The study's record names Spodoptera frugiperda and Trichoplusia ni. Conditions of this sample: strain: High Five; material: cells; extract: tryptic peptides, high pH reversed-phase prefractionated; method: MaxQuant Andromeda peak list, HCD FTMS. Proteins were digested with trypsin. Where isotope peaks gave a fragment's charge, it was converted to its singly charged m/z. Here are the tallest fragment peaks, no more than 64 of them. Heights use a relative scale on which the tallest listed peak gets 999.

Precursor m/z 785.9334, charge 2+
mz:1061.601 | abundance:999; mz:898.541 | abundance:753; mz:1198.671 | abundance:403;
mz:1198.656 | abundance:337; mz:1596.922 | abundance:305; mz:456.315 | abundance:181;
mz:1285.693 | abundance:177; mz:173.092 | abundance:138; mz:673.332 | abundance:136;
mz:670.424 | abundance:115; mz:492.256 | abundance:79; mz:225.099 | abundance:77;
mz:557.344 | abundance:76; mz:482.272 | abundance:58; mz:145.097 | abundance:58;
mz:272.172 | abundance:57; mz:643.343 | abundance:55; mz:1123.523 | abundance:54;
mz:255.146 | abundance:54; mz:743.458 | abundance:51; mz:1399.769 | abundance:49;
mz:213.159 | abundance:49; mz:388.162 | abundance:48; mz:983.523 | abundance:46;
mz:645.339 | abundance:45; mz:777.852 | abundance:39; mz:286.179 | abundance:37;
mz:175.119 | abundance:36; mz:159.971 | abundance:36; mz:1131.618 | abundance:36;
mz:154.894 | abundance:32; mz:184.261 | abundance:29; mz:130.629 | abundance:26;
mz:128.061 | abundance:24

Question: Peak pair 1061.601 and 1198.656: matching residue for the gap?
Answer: The peaks are 137.055 apart, matching histidine (H) with residue mass 137.059.

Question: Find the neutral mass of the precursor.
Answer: 1569.852 Da, calculated as (m/z − 1.00728) × 2.

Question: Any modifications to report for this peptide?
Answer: Nope.

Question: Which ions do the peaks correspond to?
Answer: y1 +R 175.119; y2 +P 272.172; y5 +TAL 557.344; y6 +I 670.424; y8 +VE 898.541; y9 +Y 1061.601; y10 +H 1198.656; y11 +S 1285.693; y11^2+ 643.343; b2 +TA 173.092; b3 +L 286.179; b6 +SHY 673.332; y2-17 255.146; b5-18 492.256; a2 145.097; a6 645.339; internal-SH 225.099; internal-SHY 388.162

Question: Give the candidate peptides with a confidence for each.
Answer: TALSHYVEITALPR
Estimated probability: 99%

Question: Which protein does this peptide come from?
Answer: NADPH--cytochrome P450 reductase (LOC118266656, A0A9R0EID6, Spodoptera frugiperda), residues 382 to 395 (not unique: other genes encoding it, 2).

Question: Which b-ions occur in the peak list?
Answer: b2, b3 and b6.